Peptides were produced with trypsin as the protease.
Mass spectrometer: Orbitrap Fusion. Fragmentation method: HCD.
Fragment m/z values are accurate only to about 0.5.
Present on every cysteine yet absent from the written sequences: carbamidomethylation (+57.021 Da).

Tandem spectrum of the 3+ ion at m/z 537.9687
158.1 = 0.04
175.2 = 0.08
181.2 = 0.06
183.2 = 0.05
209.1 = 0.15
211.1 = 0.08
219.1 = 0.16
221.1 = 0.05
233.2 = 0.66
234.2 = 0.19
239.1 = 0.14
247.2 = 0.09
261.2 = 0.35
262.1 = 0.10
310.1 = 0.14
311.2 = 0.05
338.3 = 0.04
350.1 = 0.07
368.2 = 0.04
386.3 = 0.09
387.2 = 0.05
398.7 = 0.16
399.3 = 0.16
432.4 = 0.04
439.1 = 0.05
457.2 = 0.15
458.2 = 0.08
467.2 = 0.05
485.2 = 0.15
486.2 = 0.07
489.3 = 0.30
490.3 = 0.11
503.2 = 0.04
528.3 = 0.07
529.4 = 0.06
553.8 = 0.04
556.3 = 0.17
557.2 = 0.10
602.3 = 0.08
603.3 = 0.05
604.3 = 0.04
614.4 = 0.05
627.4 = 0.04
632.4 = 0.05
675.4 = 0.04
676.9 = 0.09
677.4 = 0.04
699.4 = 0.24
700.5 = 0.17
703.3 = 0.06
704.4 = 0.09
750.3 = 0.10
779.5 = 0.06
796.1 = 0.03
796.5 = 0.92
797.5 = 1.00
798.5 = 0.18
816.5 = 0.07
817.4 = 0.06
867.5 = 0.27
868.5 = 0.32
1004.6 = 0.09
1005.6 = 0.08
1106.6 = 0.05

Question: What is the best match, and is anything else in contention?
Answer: IFVFTHAPPIGSGLR
Certainty: high, 99%

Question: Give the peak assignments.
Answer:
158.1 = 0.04 y1-NH3
175.2 = 0.08 y1
181.2 = 0.06 none
183.2 = 0.05 none
209.1 = 0.15 none
211.1 = 0.08 none
219.1 = 0.16 none
221.1 = 0.05 none
233.2 = 0.66 a2
234.2 = 0.19 none
239.1 = 0.14 none
247.2 = 0.09 none
261.2 = 0.35 b2
262.1 = 0.10 none
310.1 = 0.14 none
311.2 = 0.05 none
338.3 = 0.04 none
350.1 = 0.07 y7 2+
368.2 = 0.04 none
386.3 = 0.09 none
387.2 = 0.05 none
398.7 = 0.16 y8 2+
399.3 = 0.16 none
432.4 = 0.04 y4
439.1 = 0.05 none
457.2 = 0.15 b8 2+
458.2 = 0.08 none
467.2 = 0.05 none
485.2 = 0.15 none
486.2 = 0.07 none
489.3 = 0.30 y5
490.3 = 0.11 y5 13C
503.2 = 0.04 none
528.3 = 0.07 none
529.4 = 0.06 none
553.8 = 0.04 none
556.3 = 0.17 none
557.2 = 0.10 none
602.3 = 0.08 y6
603.3 = 0.05 none
604.3 = 0.04 none
614.4 = 0.05 none
627.4 = 0.04 none
632.4 = 0.05 none
675.4 = 0.04 none
676.9 = 0.09 none
677.4 = 0.04 none
699.4 = 0.24 y7
700.5 = 0.17 none
703.3 = 0.06 none
704.4 = 0.09 none
750.3 = 0.10 y14 2+
779.5 = 0.06 y8-NH3
796.1 = 0.03 none
796.5 = 0.92 y8
797.5 = 1.00 none
798.5 = 0.18 none
816.5 = 0.07 b7
817.4 = 0.06 none
867.5 = 0.27 y9
868.5 = 0.32 none
1004.6 = 0.09 y10
1005.6 = 0.08 none
1106.6 = 0.05 none

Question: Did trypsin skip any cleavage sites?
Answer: No.

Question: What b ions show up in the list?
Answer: b2, b7 and b8.

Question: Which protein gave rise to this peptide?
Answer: EF-hand domain-containing protein (AB1Y20_013672, A0AB34IHZ3), residues 227 to 241.

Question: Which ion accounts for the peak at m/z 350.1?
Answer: At m/z 350.1: y7 2+, corresponding to the last 7 residues (PIGSGLR), charge 2+.